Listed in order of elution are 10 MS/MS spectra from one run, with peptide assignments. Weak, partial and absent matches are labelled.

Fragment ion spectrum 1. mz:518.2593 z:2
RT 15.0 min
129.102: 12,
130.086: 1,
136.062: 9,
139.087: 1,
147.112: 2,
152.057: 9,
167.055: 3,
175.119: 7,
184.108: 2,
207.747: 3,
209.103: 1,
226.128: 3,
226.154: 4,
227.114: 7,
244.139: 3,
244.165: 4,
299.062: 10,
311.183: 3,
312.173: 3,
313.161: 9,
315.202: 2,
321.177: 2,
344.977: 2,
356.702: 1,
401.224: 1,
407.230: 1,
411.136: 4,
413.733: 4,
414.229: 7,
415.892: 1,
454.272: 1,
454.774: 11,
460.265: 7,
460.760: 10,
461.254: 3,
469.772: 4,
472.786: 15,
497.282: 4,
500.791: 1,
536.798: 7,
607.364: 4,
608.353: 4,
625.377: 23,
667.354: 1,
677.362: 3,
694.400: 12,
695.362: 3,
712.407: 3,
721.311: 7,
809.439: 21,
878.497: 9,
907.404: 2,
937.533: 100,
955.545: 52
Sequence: SRS(ph)PGRAPK [probable, 95%]; alternatively S(ph)RSPGRAPK [outside chance, 5%]
The doubt is over which residue is modified.
Mods: phosphorylation on S3; Precursor mass error: +1.7 ppm; Share of listed intensity explained: 24%; Source protein: Delta(14)-sterol reductase LBR (Lbr, Q3U9G9); Residues: 88-96; Protein's organism: Mus musculus
Peak identities, taking the likeliest candidate:
y6 625.377
y1-18 129.102
y7-98 694.400
b3-98 313.161
b6 721.311
b2-17 227.114
b3 411.136
y2-18 226.154
y6-17 608.353
y2 244.165
b6-98^2 312.173
b2 244.139
b2-18 226.128
y3 315.202
y1 147.112
y4-17 454.272
y1-17 130.086

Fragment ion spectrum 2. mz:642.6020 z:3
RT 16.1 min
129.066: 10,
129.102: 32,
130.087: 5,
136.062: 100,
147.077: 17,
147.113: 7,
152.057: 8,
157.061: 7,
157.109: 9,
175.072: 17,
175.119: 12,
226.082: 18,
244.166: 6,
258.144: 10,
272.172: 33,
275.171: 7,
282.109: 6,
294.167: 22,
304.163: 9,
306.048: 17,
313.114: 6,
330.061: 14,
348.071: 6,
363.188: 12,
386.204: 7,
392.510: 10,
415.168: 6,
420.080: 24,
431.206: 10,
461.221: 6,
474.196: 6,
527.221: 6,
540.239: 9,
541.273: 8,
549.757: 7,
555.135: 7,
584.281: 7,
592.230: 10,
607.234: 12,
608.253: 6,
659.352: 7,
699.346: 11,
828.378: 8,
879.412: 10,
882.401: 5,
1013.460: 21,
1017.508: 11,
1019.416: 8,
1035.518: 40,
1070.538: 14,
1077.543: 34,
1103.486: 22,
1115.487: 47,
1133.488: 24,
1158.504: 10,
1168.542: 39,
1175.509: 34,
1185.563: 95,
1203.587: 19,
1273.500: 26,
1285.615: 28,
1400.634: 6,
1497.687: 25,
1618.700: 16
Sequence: SSSS(ph)PDGSKGQESAHEQK [favoured, 70%]; alternatively SSS(ph)SPDGSKGQESAHEQK [outside chance, 20%]
The doubt is over which residue is modified.
Source protein: Ribonuclease H1 (Rnaseh1, O70338); Residues: 73-90; Protein's organism: Mus musculus
Peak identities, taking the likeliest candidate:
y1-18 129.102
y12 1285.615
y14 1497.687
y9 1013.460
b2 175.072
a2 147.077
y6 699.346
y2-17 258.144
y4 541.273
y7 828.378
y1 147.113
b2-18 157.061
y2 275.171
y3-18 386.204
y13 1400.634
y1-17 130.087

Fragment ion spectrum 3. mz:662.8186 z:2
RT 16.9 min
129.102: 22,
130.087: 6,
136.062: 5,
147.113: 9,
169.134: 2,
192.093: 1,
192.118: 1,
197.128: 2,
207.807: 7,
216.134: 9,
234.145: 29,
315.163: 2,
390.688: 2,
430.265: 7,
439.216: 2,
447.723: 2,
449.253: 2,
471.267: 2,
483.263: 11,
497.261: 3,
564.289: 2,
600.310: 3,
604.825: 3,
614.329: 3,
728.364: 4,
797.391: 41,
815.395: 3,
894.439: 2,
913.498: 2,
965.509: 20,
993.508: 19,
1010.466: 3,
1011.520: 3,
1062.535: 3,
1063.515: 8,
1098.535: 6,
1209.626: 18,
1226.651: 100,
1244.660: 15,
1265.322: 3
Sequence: KADREQS(ph)PVSK [secure, 99%]
Mods: phosphorylation on S7; Precursor mass error: +3.2 ppm; Share of listed intensity explained: 42%; Source protein: Peptidyl-prolyl cis-trans isomerase G (Ppig, A2AR02); Residues: 679-689; Protein's organism: Mus musculus
Peak identities:
b7-98 797.391
y2 234.145
y1-18 129.102
b9-98 993.508
y1 147.113
y2-18 216.134
y4 430.265
y1-17 130.087
b6 728.364
b9-98^2 497.261
y8 1010.466
b5 600.310
b8-98 894.439
b8-98^2 447.723
b4 471.267
b3 315.163

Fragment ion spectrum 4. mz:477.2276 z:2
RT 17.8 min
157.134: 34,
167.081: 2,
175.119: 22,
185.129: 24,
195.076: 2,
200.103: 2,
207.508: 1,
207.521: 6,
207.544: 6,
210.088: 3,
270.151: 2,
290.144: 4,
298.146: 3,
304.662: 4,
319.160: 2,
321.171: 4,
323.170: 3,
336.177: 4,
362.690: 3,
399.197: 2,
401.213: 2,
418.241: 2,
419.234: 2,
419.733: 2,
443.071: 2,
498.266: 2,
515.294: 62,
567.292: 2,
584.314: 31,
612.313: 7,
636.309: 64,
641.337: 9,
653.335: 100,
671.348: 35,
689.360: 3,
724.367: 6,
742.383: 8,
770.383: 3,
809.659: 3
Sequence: LASS(ph)PKDR [probable, 95%]
Mods: phosphorylation on S4; Precursor mass error: +2.9 ppm; Share of listed intensity explained: 48%; Source protein: Ribosome-binding protein 1 (Rrbp1, Q99PL5); Residues: 132-139; Protein's organism: Mus musculus
Peak identities:
y4 515.294
y6-98 671.348
a2 157.134
y5-98 584.314
b2 185.129
y1 175.119
y7-98 742.383
y6-98^2 336.177
y2 290.144
y3 418.241
y3-17 401.213
y4-17 498.266

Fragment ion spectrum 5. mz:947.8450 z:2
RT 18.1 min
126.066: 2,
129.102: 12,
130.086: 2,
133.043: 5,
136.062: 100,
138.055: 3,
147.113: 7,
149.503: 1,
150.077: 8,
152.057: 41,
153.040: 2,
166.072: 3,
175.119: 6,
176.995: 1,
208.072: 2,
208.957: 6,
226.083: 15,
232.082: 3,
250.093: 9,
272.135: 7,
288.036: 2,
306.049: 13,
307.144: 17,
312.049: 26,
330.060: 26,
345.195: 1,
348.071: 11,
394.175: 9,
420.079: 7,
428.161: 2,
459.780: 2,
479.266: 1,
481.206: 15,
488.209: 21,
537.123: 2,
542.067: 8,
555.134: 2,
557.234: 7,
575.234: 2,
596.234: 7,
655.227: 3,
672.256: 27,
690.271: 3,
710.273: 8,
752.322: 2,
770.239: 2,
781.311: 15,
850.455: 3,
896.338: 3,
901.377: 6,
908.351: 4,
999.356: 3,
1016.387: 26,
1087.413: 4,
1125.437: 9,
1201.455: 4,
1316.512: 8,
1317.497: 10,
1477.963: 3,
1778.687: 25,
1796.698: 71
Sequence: RDTDS(ph)DTQDANDSSC(cam)K [probable, 95%]
Mods: phosphorylation on S5 and carbamidomethylation on C15; Precursor mass error: +3.7 ppm; Share of listed intensity explained: 34%; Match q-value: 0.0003; Source protein: Disks large-associated protein 4 (Dlgap4, B1AZP2); Residues: 712-727; Protein's organism: Mus musculus
Peak identities:
b6-98 672.256
b9-98 1016.387
b4 488.209
y2 307.144
y4 481.206
y7 781.311
y1-18 129.102
y3 394.175
y10 1125.437
y6 710.273
b12-98 1316.512
y5 596.234
y1 147.113
b2 272.135
b5-98 557.234
b8-98 901.377
Imm-C(cam) 133.043
b10-98 1087.413
b11-98 1201.455
y8 896.338
b8 999.356
y1-17 130.086
b6 770.239
a3 345.195

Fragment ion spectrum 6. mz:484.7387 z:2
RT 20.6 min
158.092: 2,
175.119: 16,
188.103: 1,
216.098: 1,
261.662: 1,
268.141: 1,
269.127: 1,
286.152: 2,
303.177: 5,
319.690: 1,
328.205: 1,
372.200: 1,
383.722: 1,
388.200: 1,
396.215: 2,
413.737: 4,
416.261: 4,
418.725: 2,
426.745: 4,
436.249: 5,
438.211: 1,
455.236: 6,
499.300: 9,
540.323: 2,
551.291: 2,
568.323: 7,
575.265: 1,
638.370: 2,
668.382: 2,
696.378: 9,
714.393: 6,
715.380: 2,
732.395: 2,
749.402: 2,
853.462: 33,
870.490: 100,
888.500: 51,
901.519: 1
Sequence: NTRT(ph)IQR [secure, 99%]
Mods: phosphorylation on T4; Precursor mass error: +2.9 ppm; Share of listed intensity explained: 22%; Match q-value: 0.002; Source protein: STE20-like serine/threonine-protein kinase (Slk, O54988); Residues: 180-186; Protein's organism: Mus musculus
Peak identities:
y1 175.119
y4-98 499.300
b6-98 696.378
b5-98 568.323
b4-98 455.236
y2 303.177
y3 416.261
y2-17 286.152
y1-17 158.092
b2 216.098
a2 188.103
b3 372.200
y5-98^2 328.205

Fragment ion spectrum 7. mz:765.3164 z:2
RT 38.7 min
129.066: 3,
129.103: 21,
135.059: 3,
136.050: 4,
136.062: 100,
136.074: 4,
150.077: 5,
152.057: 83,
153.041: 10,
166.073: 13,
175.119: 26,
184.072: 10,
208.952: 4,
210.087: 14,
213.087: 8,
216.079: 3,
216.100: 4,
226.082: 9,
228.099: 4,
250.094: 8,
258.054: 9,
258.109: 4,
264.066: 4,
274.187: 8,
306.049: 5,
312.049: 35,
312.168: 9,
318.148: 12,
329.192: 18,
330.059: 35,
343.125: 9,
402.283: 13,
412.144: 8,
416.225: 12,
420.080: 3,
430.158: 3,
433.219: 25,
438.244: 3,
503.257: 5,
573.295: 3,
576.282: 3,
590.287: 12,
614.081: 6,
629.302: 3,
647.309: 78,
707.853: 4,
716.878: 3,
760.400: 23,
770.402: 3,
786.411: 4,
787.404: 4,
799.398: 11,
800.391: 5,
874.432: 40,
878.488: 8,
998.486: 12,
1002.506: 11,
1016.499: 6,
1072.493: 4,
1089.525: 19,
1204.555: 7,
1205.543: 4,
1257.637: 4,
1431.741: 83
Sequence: S(ph)TGDSQNLGSSSPGR [uncertain, 60%]; alternatively ST(ph)GDSQNLGSSSPGR [outside chance, 35%]
The doubt is over which residue is modified.
Source protein: Growth arrest-specific protein 7 (Gas7, Q60780); Residues: 97-111; Protein's organism: Mus musculus
Peak identities, taking the likeliest candidate:
y7 647.309
y9 874.432
y1 175.119
y8 760.400
y11 1089.525
y3 329.192
y6 590.287
y4 416.225
y10 1002.506
b4-98 343.125
y3-17 312.168
y12 1204.555
y5 503.257
y11-17 1072.493
b3-98 228.099
b5-98 430.158
y7-18 629.302

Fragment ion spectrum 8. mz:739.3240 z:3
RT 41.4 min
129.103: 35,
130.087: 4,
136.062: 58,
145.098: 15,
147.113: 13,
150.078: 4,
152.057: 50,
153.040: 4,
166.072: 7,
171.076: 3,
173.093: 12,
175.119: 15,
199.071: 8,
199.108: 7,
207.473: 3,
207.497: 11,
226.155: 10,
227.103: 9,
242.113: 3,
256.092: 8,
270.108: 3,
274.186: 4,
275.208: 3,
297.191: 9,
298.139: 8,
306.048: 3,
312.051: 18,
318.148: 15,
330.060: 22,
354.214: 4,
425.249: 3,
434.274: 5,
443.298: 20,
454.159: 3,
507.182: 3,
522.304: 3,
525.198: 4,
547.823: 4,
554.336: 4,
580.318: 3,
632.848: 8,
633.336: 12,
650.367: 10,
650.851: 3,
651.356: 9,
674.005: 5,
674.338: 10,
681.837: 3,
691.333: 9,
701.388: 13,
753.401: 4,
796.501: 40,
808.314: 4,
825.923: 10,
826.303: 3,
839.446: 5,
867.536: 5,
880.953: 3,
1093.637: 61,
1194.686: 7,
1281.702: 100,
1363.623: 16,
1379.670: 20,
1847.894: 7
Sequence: TAS(ph)EGS(ph)EAETPEAPKQPAKK [uncertain, 45%]; alternatively TAS(ph)EGSEAET(ph)PEAPKQPAKK [outside chance, 35%]; alternatively TASEGS(ph)EAET(ph)PEAPKQPAKK [outside chance, 5%]
The doubt is over which residue is modified.
Source protein: La-related protein 7 (Larp7, Q05CL8); Residues: 251-270; Protein's organism: Mus musculus
Peak identities, taking the likeliest candidate:
y10 1093.637
y7 796.501
y1-18 129.103
y4 443.298
a2 145.098
y1 147.113
b2 173.093
int. APK 297.191
int. PEA 298.139
y11 1194.686
y8 867.536
y8^2 434.274
int. PKQ 354.214
y1-17 130.087
y14-18^2 753.401
y5-17 554.336
b3-98 242.113
y2 275.208
int. APKQ 425.249
int. PKQPA 522.304

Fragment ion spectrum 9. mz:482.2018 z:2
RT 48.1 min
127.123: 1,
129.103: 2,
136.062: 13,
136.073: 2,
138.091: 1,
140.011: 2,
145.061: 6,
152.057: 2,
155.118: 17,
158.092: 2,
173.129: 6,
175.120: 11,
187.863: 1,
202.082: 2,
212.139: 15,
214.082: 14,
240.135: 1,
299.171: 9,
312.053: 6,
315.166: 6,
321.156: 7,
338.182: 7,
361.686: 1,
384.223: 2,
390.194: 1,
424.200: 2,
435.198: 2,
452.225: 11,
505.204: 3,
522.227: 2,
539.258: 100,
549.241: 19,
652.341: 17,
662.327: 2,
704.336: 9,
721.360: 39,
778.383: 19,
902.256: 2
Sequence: SGS(ph)ISNYR [secure, 99%]
Mods: phosphorylation on S3; Precursor mass error: +3.3 ppm; Share of listed intensity explained: 67%; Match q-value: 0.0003; Source protein: 5'-AMP-activated protein kinase catalytic subunit alpha-1 (Prkaa1, Q5EG47); Residues: 494-501; Protein's organism: Mus musculus
Peak identities:
y4 539.258
y6-98 721.360
y7-98 778.383
y5 652.341
b3-98 214.082
y1 175.120
y3 452.225
y2 338.182
y2-17 321.156
int. ISN 315.166
b2 145.061
y4-17 522.227
y3-17 435.198
y1-17 158.092
int. SN 202.082

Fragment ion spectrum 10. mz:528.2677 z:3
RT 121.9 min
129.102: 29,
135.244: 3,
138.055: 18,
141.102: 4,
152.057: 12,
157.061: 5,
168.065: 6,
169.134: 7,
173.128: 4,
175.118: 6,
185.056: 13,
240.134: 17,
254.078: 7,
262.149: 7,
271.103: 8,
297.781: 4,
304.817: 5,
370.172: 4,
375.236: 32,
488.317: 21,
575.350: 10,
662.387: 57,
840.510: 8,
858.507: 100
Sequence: SNS(ph)VEKPVSSLLSR [probable, 85%]; alternatively S(ph)NSVEKPVSSLLSR [outside chance, 10%]
The doubt is over which residue is modified.
Mods: phosphorylation on S3; Precursor mass error: +3.1 ppm; Share of listed intensity explained: 69%; Source protein: Ena/VASP-like protein (Evl, P70429); Residues: 327-340; Protein's organism: Mus musculus
Peak identities, taking the likeliest candidate:
y8 858.507
y6 662.387
y3 375.236
y4 488.317
b2-17 185.056
y5 575.350
y8-18 840.510
b3-98 271.103
y2 262.149
y1 175.118
b4-98 370.172

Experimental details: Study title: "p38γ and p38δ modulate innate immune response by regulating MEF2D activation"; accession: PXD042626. Biological source: Mus musculus. The proteins were cleaved with trypsin. Instrument = Q Exactive HF.